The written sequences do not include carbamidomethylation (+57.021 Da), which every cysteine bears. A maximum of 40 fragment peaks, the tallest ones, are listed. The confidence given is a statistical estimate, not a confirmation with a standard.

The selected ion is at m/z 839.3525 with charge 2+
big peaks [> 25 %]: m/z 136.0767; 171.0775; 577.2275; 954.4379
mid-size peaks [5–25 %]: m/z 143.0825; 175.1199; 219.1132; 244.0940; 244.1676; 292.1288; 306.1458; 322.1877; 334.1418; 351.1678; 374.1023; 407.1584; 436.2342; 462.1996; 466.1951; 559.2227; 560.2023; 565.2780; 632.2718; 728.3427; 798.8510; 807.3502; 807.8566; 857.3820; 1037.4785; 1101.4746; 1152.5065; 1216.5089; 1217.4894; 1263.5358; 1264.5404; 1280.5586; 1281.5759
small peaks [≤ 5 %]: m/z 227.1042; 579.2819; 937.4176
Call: (+26)-SGYQDM(ox)PEYENFR [fairly confident]
PTMs: an acetaldehyde adduct on the N-terminus and oxidation on M6 | Calculated mass: 1676.6777 Da | Error: +7.6 ppm | Matched intensity: 86% | Bond coverage: 11 of 12 | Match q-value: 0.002 | Neutral mass: 1676.690 Da | Stretches of unproven order: S1-G2
Interpreted peaks: 954.4379: y(7), 136.0767: imm. Y, 171.0775: b(2), 577.2275: b(5), 1037.4785: y(8)-CH4SO, 1152.5065: y(9)-CH4SO, 334.1418: b(3), 728.3427: y(5), 807.8566: precursor-CH4SO^2+i, 175.1199: y(1), 436.2342: y(3), 807.3502: precursor-CH4SO^2, 462.1996: b(4), 565.2780: y(4), 1216.5089: y(9), 1101.4746: y(8), 143.0825: a(2), 306.1458: a(3), 560.2023: b(5)-NH3, 292.1288: int. YQ, 244.0940: int. QD, 407.1584: int. YQD, 1281.5759: y(10)-CH4SO+i, 559.2227: b(5)-H2O, 1280.5586: y(10)-CH4SO, 857.3820: y(6), 322.1877: y(2), 227.1042: int. PE, 937.4176: y(7)-NH3

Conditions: The sample: run type: standard; material: synthetic tryptic peptide pool. Note that the data were acquired on Orbitrap Fusion ETD with HCD fragmentation. The sample consists of synthetic peptides.